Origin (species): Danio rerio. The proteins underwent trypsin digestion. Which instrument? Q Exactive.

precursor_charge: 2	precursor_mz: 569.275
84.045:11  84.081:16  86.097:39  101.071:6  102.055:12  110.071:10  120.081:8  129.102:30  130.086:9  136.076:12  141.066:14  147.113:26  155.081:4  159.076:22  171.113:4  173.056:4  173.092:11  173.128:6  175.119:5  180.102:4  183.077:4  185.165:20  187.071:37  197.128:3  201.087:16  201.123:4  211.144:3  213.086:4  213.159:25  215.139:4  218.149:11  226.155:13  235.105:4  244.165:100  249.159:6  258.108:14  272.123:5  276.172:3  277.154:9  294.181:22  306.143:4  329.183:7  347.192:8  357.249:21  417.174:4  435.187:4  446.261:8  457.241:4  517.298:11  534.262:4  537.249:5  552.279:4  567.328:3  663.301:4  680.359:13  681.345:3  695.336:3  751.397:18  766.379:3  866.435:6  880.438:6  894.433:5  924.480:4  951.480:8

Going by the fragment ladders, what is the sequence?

Precursor m/z = 569.275, charge = 2+, neutral mass = 1136.535 Da.

From the C-terminus, the y series, with water plus one proton (19.018) as its origin:
y1 147.113: +128.095 = K
y2 218.149: +71.036 = A
y3 347.192: +129.043 = E
y4 446.261: +99.069 = V
y5 517.298: +71.037 = A
y6 680.359: +163.061 = Y
y7 751.397: +71.038 = A
y8 880.438: +129.041 = E
y9 951.480: +71.042 = A
What remains between the final y ion and the whole peptide (MH+)? 186.06 = possibly W, or A + D, or E + G

Stepping through the b ions from the N-terminus, beginning from a proton (1.007):
b? 187.071: +186.064 = possibly W, or A + D, or E + G
b? 258.108: +71.037 = A

Reading, N- to C-terminus: [gap 186.064]AEAYAVEAK (unresolved stretches are given as masses).

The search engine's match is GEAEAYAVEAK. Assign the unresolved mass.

The gap of 186.064 is GE, calculated 186.064.
The peptide's calculated mass is 1136.535 Da.

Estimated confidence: 0.99
Fragment ions:
| m/z | ion |
|---|---|
| 147.113 | y1 |
| 218.149 | y2 |
| 347.192 | y3 |
| 446.261 | y4 |
| 517.298 | y5 |
| 680.359 | y6 |
| 751.397 | y7 |
| 880.438 | y8 |
| 951.480 | y9 |
| 187.071 | b2 |
| 258.108 | b3 |
| 129.102 | y1-H2O |
| 130.086 | y1-NH3 |
| 201.123 | y2-NH3 |
| 329.183 | y3-H2O |
| 159.076 | a2 |
| 272.123 | internal AEA |
| 306.143 | internal AYA |
| 435.187 | internal AEAY |
| 84.045 | imm E-H2O |
| 84.081 | imm K-NH3 |
| 102.055 | imm E |
| 136.076 | imm Y |